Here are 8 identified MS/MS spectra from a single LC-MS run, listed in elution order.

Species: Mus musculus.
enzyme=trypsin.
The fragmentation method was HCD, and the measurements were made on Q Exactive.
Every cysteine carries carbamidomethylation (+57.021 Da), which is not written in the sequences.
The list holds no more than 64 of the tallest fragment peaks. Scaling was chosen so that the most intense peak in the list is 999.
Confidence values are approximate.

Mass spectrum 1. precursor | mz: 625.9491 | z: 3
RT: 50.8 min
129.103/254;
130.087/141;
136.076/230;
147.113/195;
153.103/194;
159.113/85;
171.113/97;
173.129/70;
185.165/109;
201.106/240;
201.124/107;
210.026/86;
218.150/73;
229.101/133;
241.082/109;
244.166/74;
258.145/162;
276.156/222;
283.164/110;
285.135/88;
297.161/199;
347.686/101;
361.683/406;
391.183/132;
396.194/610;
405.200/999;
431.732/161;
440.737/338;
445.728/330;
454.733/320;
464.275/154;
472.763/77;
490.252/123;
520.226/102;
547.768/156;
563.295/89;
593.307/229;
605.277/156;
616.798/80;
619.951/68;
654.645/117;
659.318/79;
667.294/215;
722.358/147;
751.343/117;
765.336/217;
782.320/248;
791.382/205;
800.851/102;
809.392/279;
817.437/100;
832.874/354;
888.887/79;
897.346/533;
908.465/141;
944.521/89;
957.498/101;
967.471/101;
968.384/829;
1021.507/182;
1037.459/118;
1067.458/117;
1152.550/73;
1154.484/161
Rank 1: VARHEESVADDFEDEK (confident)
Monoisotopic mass: 1874.8282 Da | Precursor mass error: -1.5 ppm
Peaks accounted for:
129.103: y1-H2O
130.087: y1-NH3
147.113: y1
153.103: b2-H2O
171.113: b2
258.145: y2-H2O
276.156: y2
297.161: b5 2+
361.683: b6 2+
391.183: y3
396.194: b7-H2O 2+
405.200: b7 2+
445.728: b8-H2O 2+
454.733: b8 2+
464.275: b4
490.252: b9 2+
520.226: y4
547.768: b10 2+
605.277: b11 2+
619.951: precursor-H2O 3+
667.294: y5
722.358: b6
782.320: y6
791.382: b7-H2O
800.851: b14 2+
809.392: b7
888.887: y15 2+
897.346: y7
908.465: b8
968.384: y8
1067.458: y9
1154.484: y10

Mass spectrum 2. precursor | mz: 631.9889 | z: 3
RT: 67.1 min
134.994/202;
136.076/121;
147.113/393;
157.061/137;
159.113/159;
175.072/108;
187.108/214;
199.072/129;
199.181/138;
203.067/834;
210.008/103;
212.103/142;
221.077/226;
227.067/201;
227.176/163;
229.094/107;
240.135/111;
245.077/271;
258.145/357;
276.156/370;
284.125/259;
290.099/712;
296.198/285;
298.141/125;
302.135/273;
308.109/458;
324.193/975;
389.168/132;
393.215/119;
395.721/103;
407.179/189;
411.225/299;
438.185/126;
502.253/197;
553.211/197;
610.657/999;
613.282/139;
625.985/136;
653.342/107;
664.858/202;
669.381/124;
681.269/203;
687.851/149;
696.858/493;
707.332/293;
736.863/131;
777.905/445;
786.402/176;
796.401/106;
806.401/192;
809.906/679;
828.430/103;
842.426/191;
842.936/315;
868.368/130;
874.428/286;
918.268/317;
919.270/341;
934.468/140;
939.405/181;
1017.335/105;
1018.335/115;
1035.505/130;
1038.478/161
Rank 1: RYNERVM[+15.9949]GLGLSPEEK (probable)
Monoisotopic mass: 1892.9414 Da | Precursor mass error: +1.8 ppm
Peaks accounted for:
136.076: Y immonium
147.113: y1
258.145: y2-H2O
276.156: y2
502.253: y4
610.657: precursor-CH4SO 3+
625.985: precursor-H2O 3+
653.342: b11 2+
687.851: b12-H2O 2+
696.858: b12 2+
809.906: b14 2+
874.428: b15 2+

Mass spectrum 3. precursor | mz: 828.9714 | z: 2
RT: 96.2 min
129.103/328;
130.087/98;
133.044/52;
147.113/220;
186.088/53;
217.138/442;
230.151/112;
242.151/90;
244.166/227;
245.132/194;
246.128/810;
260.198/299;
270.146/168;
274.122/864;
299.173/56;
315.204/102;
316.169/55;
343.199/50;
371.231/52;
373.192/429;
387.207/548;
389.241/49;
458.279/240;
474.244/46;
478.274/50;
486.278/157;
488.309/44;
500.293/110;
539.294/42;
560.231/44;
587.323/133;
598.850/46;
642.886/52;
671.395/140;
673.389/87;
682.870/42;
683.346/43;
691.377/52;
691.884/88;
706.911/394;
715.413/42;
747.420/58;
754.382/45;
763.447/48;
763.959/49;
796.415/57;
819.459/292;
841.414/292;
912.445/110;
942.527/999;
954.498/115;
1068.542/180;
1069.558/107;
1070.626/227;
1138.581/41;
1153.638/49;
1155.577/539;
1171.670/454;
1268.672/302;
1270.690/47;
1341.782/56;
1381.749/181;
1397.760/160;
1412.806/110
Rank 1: MIAGITKPTAGQVELK (confident)
Monoisotopic mass: 1655.9280 Da | Precursor mass error: +0.1 ppm
Peaks accounted for:
129.103: y1-H2O
130.087: y1-NH3
147.113: y1
186.088: int(GQ)
217.138: a2
230.151: int(TK)
242.151: int(IAG)
245.132: b2
260.198: y2
270.146: int(PTA)
316.169: b3
343.199: int(AGIT)
371.231: y3-H2O
373.192: b4
389.241: y3
458.279: a5
486.278: b5
488.309: y4
587.323: b6
642.886: y12 2+
671.395: y13 2+
673.389: y6
706.911: y14 2+
715.413: b7
763.447: y15 2+
942.527: y9
1070.626: y10
1171.670: y11
1341.782: y13
1397.760: b14
1412.806: y14

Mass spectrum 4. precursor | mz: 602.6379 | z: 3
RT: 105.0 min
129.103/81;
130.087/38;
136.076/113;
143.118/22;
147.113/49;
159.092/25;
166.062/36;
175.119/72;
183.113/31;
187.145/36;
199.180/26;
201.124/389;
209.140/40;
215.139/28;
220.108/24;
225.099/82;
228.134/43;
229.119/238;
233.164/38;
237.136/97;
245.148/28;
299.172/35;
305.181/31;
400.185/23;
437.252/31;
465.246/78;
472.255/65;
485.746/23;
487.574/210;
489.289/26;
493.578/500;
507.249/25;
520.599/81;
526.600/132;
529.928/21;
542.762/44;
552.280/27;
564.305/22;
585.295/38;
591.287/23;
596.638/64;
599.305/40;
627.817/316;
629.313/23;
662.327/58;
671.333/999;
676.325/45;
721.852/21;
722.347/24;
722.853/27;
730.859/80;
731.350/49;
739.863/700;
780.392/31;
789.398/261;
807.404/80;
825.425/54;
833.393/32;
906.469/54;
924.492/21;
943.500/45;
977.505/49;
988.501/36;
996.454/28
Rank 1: DIVHSGLAYTMERSAR (confident)
Monoisotopic mass: 1804.8890 Da | Precursor mass error: +1.6 ppm
Peaks accounted for:
136.076: Y immonium
175.119: y1
201.124: a2
209.140: int(VH-CO)
225.099: int(HS)
229.119: b2
237.136: int(VH)
245.148: y4 2+
437.252: a4
465.246: b4
489.289: y4
493.578: y13 3+
507.249: y8 2+
526.600: y14 3+
542.762: y9 2+
552.280: b5
591.287: b6-H2O
596.638: precursor-H2O 3+
599.305: y10 2+
627.817: y11 2+
662.327: y12-H2O 2+
671.333: y12 2+
730.859: y13-H2O 2+
739.863: y13 2+
780.392: y14-H2O 2+
789.398: y14 2+
833.393: y7-NH3
996.454: y8-NH3

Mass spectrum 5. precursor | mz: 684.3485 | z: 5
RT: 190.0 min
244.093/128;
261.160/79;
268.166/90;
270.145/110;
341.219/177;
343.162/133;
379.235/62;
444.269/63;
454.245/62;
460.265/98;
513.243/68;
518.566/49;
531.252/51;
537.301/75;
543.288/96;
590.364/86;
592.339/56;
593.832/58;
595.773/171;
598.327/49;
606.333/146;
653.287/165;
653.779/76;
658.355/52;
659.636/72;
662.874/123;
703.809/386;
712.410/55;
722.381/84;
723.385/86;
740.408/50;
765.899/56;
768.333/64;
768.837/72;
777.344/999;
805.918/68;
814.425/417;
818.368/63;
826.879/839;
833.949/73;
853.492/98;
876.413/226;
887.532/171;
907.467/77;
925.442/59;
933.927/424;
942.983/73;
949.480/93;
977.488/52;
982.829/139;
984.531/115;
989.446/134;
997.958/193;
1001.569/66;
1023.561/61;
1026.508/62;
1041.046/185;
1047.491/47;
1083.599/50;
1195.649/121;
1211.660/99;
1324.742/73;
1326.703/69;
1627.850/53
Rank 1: LNIMTAGSRGPLLVQDVVFTDEMAHFDRER (probable)
Monoisotopic mass: 3416.6969 Da | Precursor mass error: +2.7 ppm
Peaks accounted for:
244.093: int(QD)
268.166: int(GPL)
341.219: b3
343.162: int(VQD)
454.245: b4-H2O
460.265: y3
518.566: y12 3+
531.252: y8 2+
595.773: y9 2+
606.333: b12 2+
653.287: y10 2+
662.874: b13 2+
703.809: y11 2+
712.410: b14 2+
768.333: y12-H2O 2+
768.837: y12-NH3 2+
777.344: y12 2+
818.368: y13-NH3 2+
826.879: y13 2+
833.949: b16 2+
876.413: y14 2+
933.927: y15 2+
982.829: y26 3+
989.446: y16-NH3 2+
997.958: y16 2+
1026.508: y27 3+
1047.491: y17 2+
1211.660: b12
1324.742: b13
Likely co-fragmented peptide: LFATEATSDWLNANNVPATPVAWPSQEGQNPSLSSIRK [z=6] - b2 261.160, y5 590.364, y8 887.532, y9 1001.569, y15 1627.850

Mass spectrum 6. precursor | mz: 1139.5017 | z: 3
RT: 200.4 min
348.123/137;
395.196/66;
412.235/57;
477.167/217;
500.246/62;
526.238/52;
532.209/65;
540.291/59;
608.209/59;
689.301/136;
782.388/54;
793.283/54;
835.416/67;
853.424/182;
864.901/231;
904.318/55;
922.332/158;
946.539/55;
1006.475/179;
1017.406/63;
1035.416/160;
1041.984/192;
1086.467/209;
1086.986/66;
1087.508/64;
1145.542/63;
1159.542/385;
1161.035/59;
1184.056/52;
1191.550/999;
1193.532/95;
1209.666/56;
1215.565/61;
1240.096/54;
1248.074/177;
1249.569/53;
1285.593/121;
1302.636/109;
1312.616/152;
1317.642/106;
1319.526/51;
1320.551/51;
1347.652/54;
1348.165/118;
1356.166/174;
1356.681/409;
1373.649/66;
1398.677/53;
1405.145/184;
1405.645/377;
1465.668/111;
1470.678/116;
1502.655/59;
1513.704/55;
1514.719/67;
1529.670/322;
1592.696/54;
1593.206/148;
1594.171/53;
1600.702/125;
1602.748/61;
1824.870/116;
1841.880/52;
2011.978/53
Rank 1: TMDEMGQEIPSDAPWKAPLAEEWDYMTM[+15.9949]K (probable) or TMDEMGQEIPSDAPWKAPLAEEWDYM[+15.9949]TMK (unlikely)
Monoisotopic mass: 3415.4757 Da | Precursor mass error: +2.2 ppm
Peaks accounted for (best match):
348.123: b3
395.196: y3
412.235: int(PWK)
477.167: b4
526.238: y4
608.209: b5
689.301: y5
793.283: b7
864.901: y14 2+
904.318: b8-H2O
922.332: b8
1006.475: y16 2+
1017.406: b9-H2O
1035.416: b9
1041.984: y17 2+
1159.542: y20-CH4SO 2+
1191.550: y20 2+
1248.074: y21 2+
1312.616: y22 2+
1319.526: y10
1405.145: y24 2+
1405.645: y24 2+ iso1
1465.668: y12-CH4SO
1470.678: y25 2+
1502.655: b26-H2O 2+
1529.670: y12
1592.696: y27 2+
1593.206: y27 2+ iso1
1600.702: y13

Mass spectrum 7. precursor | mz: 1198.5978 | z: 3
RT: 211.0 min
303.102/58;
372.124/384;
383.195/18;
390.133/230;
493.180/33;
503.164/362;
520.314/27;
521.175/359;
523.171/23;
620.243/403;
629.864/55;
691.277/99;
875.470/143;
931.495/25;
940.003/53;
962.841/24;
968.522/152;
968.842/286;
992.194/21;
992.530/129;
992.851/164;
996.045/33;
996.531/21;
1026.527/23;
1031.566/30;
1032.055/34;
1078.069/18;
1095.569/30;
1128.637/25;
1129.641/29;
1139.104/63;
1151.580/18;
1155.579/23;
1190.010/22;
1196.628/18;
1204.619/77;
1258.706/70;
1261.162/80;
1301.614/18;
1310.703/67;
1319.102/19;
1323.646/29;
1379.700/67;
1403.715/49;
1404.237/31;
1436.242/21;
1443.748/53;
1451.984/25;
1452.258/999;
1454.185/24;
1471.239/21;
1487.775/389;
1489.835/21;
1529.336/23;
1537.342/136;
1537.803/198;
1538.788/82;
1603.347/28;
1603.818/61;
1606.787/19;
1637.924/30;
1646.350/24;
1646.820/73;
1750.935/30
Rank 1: [+42.0106]-MESMVAPGEVLMSQAIQPAHADSRGELSAGQLLK (probable)
Monoisotopic mass: 3592.7688 Da | Precursor mass error: +0.8 ppm
Peaks accounted for:
303.102: b2
372.124: b3-H2O
383.195: int(PGEV)
390.133: b3
493.180: a4
503.164: b4-H2O
521.175: b4
620.243: b5
629.864: y12 2+
691.277: b6
875.470: y17 2+
996.045: y19 2+
1031.566: y20 2+
1095.569: y21 2+
1139.104: y22 2+
1204.619: y23 2+
1258.706: y12
1261.162: y24 2+
1310.703: y25 2+
1403.715: y27 2+
1443.748: y28-NH3 2+
1452.258: y28 2+
1487.775: y29 2+
1646.350: y32 2+

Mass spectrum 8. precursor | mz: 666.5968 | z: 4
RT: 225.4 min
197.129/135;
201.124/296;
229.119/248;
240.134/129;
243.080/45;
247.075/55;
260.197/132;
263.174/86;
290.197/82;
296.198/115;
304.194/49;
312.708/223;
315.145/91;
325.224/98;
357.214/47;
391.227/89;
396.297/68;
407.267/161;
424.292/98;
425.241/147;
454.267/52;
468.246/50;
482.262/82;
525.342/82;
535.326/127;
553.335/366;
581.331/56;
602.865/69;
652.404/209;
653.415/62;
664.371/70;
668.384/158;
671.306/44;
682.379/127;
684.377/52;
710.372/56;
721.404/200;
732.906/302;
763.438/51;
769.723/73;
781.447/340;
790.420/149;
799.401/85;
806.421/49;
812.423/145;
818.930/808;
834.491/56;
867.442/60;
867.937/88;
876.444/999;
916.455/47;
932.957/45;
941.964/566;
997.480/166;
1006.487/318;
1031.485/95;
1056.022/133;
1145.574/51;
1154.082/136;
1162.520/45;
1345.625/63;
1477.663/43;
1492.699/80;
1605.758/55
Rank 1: VEKPVVEMDGDEMTRIIWQFIK (confident)
Monoisotopic mass: 2662.3499 Da | Precursor mass error: +3.1 ppm
Peaks accounted for:
197.129: int(PV)
201.124: a2
229.119: b2
247.075: int(MD)
260.197: y2
296.198: int(PVV)
315.145: int(WQ)
325.224: int(KPV)
357.214: b3
391.227: b7 2+
407.267: y3
424.292: int(KPVV)
425.241: int(PVVE)
454.267: b4
525.342: a5
535.326: y4
553.335: b5
602.865: y9 2+
652.404: b6
668.384: y10 2+
671.306: int(PVVEMD)
721.404: y5
732.906: y11 2+
763.438: b7-H2O
769.723: y19 3+
781.447: b7
790.420: y12 2+
812.423: y20 3+
818.930: y13 2+
834.491: y6
867.442: y14-H2O 2+
867.937: y14-NH3 2+
876.444: y14 2+
932.957: y15-H2O 2+
941.964: y15 2+
997.480: y16-H2O 2+
1006.487: y16 2+
1056.022: y17 2+
1145.574: y19-NH3 2+
1154.082: y19 2+